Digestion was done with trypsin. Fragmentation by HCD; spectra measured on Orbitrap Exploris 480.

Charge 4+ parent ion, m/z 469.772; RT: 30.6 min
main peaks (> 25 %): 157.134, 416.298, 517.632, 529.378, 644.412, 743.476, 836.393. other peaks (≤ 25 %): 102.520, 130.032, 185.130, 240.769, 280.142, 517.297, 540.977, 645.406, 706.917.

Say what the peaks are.
a2 (157.13), y5 (644.41), y6 (743.48), y4 (529.38), y3 (416.30), y13^3+i (517.63), int(AAH) (280.14), y14^3 (540.98), y12^2 (706.92), b2 (185.13), y13^3 (517.30)

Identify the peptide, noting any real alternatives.
#1 ALAAHVVENDLVDLKIR, 99%

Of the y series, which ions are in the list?
y3, y4, y5, y6, y12, y13 and y14.